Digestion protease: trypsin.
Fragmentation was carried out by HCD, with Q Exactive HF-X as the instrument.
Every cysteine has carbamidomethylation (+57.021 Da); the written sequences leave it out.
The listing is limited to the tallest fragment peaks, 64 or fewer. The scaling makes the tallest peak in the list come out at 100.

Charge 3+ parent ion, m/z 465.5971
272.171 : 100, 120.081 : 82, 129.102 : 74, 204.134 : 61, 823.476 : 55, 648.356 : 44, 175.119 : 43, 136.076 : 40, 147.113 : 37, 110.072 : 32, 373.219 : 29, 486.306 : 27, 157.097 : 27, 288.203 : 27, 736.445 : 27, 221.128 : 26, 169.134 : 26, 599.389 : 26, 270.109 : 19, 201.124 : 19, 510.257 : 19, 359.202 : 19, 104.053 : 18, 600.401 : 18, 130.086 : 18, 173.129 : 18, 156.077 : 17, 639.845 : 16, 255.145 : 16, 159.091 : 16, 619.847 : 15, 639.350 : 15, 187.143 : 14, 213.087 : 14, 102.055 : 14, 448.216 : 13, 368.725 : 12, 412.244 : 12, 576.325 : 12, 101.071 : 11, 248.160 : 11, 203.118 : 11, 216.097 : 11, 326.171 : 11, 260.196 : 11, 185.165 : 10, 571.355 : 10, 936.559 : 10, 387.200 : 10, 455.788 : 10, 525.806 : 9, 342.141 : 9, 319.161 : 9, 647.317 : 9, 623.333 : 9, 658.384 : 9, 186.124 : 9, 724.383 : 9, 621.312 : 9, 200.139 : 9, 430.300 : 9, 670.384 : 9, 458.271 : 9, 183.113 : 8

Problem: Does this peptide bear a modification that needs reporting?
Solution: Modifications to report: none.

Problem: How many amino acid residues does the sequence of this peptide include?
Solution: Its length is 13 residues.

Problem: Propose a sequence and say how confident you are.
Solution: VGSTNISHLITPR, very strong

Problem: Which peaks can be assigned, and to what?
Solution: imm(H) = 110.072, a2 = 129.102, b2 = 157.097, IS-28 internal = 173.129, y1 = 175.119, IS-18 internal = 183.113, IS internal = 201.124, TN internal = 216.097, y2-17 = 255.145, y2 = 272.171, y6(2+) = 368.725, y3 = 373.219, y7(2+) = 412.244, y4 = 486.306, y9(2+) = 525.806, y10(2+) = 576.325, y5 = 599.389, y11(2+) = 619.847, y12-18(2+) = 639.350, y12-17(2+) = 639.845, y12(2+) = 648.356, y6 = 736.445, y7 = 823.476, y8 = 936.559

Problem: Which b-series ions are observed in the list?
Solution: b2.

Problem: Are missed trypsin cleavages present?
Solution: Missed cleavages: none.

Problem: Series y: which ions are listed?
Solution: y1, y2, y3, y4, y5, y6, y7, y8, y9, y10, y11 and y12.